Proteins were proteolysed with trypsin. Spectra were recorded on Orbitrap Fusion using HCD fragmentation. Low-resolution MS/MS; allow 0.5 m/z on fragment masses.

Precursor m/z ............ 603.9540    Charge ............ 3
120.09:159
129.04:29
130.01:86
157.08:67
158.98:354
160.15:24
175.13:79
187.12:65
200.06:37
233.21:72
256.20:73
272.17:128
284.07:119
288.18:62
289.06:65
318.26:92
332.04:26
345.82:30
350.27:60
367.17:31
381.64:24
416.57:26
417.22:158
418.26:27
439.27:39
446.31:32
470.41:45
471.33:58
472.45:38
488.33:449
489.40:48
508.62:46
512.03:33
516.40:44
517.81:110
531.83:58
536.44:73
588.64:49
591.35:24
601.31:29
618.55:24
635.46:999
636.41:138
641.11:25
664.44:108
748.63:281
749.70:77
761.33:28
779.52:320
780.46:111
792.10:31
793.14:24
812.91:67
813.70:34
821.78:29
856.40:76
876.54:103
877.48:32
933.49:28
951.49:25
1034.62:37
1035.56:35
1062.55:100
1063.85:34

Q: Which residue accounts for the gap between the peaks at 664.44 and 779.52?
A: They sit 115.08 apart, and that matches aspartate (D) (residue mass 115.03).

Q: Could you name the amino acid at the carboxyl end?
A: R (arginine).

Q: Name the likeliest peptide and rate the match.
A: (pyro)-QTHWQDPWLFAQNR
Estimated confidence: 0.99

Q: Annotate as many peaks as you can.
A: 120.09 (Imm-F) | 158.98 (Imm-W) | 175.13 (y1) | 272.17 (y2-NH3) | 318.26 (y5^2) | 350.27 (b3) | 417.22 (y3) | 418.26 (y3 M+1) | 470.41 (y4-H2O) | 471.33 (y4-NH3) | 488.33 (y4) | 489.40 (y4 M+1) | 516.40 (y8^2) | 531.83 (b8^2) | 536.44 (b4) | 588.64 (b9^2) | 635.46 (y5) | 636.41 (y5 M+1) | 664.44 (b5) | 748.63 (y6) | 749.70 (y6 M+1) | 779.52 (b6) | 780.46 (b6 M+1) | 876.54 (b7) | 877.48 (b7 M+1) | 1062.55 (b8)

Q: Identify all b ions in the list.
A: b3, b4, b5, b6, b7, b8 and b9.

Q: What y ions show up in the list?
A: y1, y3, y4, y5, y6 and y8.

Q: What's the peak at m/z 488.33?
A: m/z: 488.33 | Ion: y4 | Description: the last 4 residues (AQNR), charge 1+

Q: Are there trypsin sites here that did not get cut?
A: There are none.